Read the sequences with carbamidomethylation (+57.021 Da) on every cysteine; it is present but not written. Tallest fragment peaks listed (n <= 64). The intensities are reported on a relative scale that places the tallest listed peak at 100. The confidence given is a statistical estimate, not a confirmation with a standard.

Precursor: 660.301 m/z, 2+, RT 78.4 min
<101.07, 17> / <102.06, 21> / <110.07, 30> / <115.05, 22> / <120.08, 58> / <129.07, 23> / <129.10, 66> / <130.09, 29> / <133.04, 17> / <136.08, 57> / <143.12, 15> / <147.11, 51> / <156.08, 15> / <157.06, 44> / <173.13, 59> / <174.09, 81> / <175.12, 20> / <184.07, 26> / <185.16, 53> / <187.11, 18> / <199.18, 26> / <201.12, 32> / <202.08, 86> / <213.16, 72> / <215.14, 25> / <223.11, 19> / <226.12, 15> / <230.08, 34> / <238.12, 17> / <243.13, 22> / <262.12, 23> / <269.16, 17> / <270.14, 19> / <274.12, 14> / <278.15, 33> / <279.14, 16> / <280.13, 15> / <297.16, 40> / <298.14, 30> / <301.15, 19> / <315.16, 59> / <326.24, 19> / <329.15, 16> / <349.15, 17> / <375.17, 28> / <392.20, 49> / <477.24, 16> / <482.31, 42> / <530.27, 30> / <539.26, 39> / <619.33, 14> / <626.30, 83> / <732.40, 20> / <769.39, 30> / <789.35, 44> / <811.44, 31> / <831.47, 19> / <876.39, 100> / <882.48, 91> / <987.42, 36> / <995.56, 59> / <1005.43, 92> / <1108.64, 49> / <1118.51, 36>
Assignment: NSLESYSFNMK (confident, 99%)
Elemental formula: C57H86N14O20S
Matched intensity: 57%
Bonds covered: 9 of 10
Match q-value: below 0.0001
Order not fixed by the main ion series: N1-S2
What each peak is: y1 = 147.11; y2 = 278.15; y3 = 392.20; y4 = 539.26; y5 = 626.30; y6 = 789.35; y7 = 876.39; y8 = 1005.43; y9 = 1118.51; b2 = 202.08; b3 = 315.16; y1-H2O = 129.10; y1-NH3 = 130.09; y3-NH3 = 375.17; y8-H2O = 987.42; b2-H2O = 184.07; b3-H2O = 297.16; b3-NH3 = 298.14; a2 = 174.09; internal-SL-CO = 173.13; internal-SL = 201.12; internal-LE-CO = 215.14; internal-LE = 243.13; internal-FN = 262.12; internal-SFN = 349.15; E immonium = 102.06; F immonium = 120.08; Y immonium = 136.08

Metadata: The sample was obtained from Mytilus edulis. Digestion was done with trypsin. Instrument: Q Exactive.